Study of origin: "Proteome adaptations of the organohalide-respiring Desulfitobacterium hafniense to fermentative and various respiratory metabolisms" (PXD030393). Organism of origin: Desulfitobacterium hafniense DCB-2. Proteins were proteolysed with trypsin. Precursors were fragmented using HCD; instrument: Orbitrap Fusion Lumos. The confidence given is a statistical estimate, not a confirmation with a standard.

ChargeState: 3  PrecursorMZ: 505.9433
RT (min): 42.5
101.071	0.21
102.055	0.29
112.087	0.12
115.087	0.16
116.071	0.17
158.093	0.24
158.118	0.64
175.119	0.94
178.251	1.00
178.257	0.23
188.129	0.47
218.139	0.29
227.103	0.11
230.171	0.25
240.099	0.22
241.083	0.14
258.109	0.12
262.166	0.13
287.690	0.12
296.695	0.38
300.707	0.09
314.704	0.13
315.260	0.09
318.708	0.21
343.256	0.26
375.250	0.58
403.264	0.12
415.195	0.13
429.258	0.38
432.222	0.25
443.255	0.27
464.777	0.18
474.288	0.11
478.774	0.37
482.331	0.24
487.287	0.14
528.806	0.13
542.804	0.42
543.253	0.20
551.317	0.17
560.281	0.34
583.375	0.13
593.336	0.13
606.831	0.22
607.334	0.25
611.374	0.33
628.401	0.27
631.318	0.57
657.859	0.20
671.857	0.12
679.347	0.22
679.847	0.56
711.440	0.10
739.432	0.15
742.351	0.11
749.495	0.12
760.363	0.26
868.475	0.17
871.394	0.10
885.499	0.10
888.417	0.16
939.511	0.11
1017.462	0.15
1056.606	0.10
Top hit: [TMT6plex]-IREQEAQQER [99%]
PTMs: a TMT 6/10/11-plex tag on the N-terminus; Molecular formula: C59[13C]4H107N20[15N]O22; Calculated monoisotopic mass: 1514.8004 Da; Matched intensity: 51%; Bonds covered: 9 of 9; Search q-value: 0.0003
Assigned peaks: 175.119 y1, 432.222 y3, 560.281 y4, 631.318 y5, 760.363 y6, 888.417 y7, 1017.462 y8, 343.256 b1, 628.401 b3, 314.704 b3 2+, 885.499 b5, 443.255 b5 2+, 478.774 b6 2+, 542.804 b7 2+, 606.831 b8 2+, 158.093 y1-NH3, 415.195 y3-NH3, 543.253 y4-NH3, 742.351 y6-H2O, 871.394 y7-NH3, 482.331 b2-NH3, 611.374 b3-NH3, 739.432 b4-NH3, 868.475 b5-NH3, 939.511 b6-NH3, 315.260 a1, 240.099 EQ-H2O internal, 258.109 EQ internal, 101.071 immonium Q, 102.055 immonium E, 112.087 immonium R-NH3, 230.171 whole tag, 607.334 b8 2+ 13C